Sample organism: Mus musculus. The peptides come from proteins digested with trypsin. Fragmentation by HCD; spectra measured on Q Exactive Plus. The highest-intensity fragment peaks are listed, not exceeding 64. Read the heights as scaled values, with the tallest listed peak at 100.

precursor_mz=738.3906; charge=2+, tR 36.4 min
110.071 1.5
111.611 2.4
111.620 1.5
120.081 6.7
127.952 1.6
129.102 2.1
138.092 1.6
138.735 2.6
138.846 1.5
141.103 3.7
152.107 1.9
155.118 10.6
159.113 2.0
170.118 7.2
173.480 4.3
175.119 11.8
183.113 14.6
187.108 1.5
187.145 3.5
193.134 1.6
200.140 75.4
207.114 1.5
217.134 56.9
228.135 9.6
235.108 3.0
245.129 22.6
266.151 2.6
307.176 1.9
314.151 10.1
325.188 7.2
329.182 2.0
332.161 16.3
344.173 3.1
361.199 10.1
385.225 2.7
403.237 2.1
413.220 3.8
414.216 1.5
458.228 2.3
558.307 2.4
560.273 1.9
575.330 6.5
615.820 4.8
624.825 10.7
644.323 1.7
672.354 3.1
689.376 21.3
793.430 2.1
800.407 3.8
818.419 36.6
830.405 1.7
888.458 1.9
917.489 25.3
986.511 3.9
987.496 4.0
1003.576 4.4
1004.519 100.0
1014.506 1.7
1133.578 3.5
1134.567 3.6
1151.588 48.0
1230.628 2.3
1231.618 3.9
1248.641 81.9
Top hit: NLPFSVENK(+86.04)WR
Estimated probability: 0.90
Close rivals: none close
Modifications: hydroxyisobutyrylation on K9; Molecular formula: C68H102N18O19; Error: +6.6 ppm; Backbone bonds with an ion: 9 of 10; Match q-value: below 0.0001; Observed mass: 1474.767 Da; Order not shown by the fragments: N1-L2
What each peak is:
* 120.08 = immonium F
* 159.11 = internal SV-28
* 175.12 = y1
* 187.11 = internal SV
* 200.14 = a2
* 207.11 = internal FS-28
* 217.13 = internal PF-28
* 228.14 = b2
* 235.11 = internal FS
* 245.13 = internal PF
* 307.18 = b3-18
* 314.15 = internal PFS-18
* 325.19 = b3
* 329.18 = internal NK(+86.04)
* 332.16 = internal PFS
* 344.17 = y2-17
* 361.20 = y2
* 458.23 = internal ENK(+86.04)
* 558.31 = y3-17
* 560.27 = internal PFSVE
* 575.33 = y3
* 615.82 = y9-18^2+
* 624.83 = y9^2+
* 672.35 = y4-17
* 689.38 = y4
* 800.41 = y5-18
* 818.42 = y5
* 917.49 = y6
* 986.51 = y7-18
* 987.50 = y7-17
* 1004.52 = y7
* 1133.58 = y8-18
* 1134.57 = y8-17
* 1151.59 = y8
* 1230.63 = y9-18
* 1231.62 = y9-17
* 1248.64 = y9